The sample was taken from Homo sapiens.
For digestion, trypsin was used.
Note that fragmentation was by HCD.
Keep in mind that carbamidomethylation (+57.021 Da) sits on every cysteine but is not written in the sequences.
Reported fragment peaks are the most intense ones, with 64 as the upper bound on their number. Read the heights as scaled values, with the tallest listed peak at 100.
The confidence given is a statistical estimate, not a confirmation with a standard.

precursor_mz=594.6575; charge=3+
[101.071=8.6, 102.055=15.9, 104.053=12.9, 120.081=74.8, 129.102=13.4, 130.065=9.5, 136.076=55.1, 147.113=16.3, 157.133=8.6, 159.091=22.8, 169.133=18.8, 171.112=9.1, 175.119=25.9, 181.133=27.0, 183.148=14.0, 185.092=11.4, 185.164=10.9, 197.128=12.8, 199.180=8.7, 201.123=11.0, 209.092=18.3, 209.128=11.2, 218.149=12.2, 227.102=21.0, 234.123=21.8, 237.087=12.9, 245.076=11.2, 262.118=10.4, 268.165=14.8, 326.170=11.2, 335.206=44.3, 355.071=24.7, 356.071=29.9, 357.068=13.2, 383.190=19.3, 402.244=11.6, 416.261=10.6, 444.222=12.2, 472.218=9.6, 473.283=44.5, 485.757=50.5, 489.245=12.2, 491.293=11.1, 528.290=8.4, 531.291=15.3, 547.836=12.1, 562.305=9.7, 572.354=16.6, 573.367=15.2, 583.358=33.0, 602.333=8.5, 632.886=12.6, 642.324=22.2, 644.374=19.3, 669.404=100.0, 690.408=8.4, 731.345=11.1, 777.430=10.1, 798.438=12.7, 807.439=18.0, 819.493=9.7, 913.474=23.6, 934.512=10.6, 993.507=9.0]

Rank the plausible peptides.
* NFGGLLGPLDEPVAVQR - 0.99

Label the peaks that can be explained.
mz,ion
175.119,y1+
402.244,y3+
473.283,y4+
572.354,y5+
669.404,y6+
335.206,y6++
913.474,y8+
562.305,y10++
262.118,b2+
489.245,b5+
602.333,b6+
472.218,b5-NH3+
642.324,b7-NH3+
234.123,a2+
268.165,internal LGP
326.170,internal PLD
383.190,internal GPLD
101.071,Imm-Q
102.055,Imm-E
120.081,Imm-F

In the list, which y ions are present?
y1, y3, y4, y5, y6, y8 and y10.

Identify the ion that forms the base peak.
The peak at m/z 669.404 is y6+: the last 6 residues (PVAVQR), charge 1+.

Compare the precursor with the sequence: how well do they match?
Theoretical m/z = 594.6563, thus error = +2.0 ppm.